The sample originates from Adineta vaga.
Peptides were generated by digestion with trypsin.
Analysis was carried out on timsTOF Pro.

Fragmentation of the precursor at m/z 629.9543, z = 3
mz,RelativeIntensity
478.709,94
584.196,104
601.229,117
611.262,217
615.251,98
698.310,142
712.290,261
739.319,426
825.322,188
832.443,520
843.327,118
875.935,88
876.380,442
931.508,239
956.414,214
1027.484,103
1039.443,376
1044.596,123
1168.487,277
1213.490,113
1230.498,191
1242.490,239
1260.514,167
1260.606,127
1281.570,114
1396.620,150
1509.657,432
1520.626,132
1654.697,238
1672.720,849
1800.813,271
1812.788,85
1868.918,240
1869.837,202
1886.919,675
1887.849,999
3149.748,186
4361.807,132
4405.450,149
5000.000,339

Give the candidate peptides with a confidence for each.
- SKYNNLEYHQEC[Carbamidomethyl]FR (confidence 99%)

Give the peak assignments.
611.262 [y4]; 698.310 [y10(2+)]; 739.319 [y5]; 876.380 [y6]; 1039.443 [y7]; 1168.487 [y8]; 1281.570 [y9]; 1509.657 [y11]; 1654.697 [y12-18]; 1672.720 [y12]; 1800.813 [y13]; 1887.849 [parent]

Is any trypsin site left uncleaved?
1; cleavage was missed after K2.